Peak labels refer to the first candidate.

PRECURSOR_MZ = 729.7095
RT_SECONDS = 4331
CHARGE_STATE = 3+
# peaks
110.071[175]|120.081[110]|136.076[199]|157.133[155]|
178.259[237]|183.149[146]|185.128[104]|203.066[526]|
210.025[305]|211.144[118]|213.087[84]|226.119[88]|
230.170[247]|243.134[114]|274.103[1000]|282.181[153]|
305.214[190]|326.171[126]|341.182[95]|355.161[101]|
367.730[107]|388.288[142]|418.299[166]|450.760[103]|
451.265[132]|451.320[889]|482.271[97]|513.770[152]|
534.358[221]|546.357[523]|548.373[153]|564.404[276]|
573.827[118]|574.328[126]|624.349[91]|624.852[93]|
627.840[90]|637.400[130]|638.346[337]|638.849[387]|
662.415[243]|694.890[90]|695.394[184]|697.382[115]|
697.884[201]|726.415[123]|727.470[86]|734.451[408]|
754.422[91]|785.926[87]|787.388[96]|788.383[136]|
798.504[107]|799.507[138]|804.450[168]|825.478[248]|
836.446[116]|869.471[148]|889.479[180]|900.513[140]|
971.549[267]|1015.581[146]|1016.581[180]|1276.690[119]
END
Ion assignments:
  451.320 y1 +K[TMTpro]
  726.415 y3 +QM[Oxidation]
  889.479 y4 +Y
  513.770 y5²⁺ +H
  785.926 y10²⁺
  836.446 y11²⁺ +T
  203.066 b2 +SD
  274.103 b3 +A
  787.388 b8
  534.358 y2-CH4SO
  662.415 y3-CH4SO
  825.478 y4-CH4SO
  804.450 y11-CH4SO²⁺
  110.071 immonium H
  120.081 immonium F
  136.076 immonium Y
  305.214 intact tag
Match: SDALETLGFLNHYQM[Oxidation]K[TMTpro], firm
Modified residues: oxidation on M15 and a TMTpro tag on K16
Calculated mass: 2186.1002 Da
Share of listed intensity explained: 38%
Neutral mass: 2186.107 Da
Stretches of unproven order: S1-D2, L4-E5, L7-G8, F9-N11, Q14-M15

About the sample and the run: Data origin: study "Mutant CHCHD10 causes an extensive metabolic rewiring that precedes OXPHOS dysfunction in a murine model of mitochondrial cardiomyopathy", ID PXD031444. The sample under study is from Mus musculus. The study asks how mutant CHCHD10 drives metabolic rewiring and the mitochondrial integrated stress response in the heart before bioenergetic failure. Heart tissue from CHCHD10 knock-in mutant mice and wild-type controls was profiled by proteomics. Sample details: material: heart. Digestion enzyme: trypsin. MS2 spectra: HCD, acquired on Orbitrap Fusion Lumos.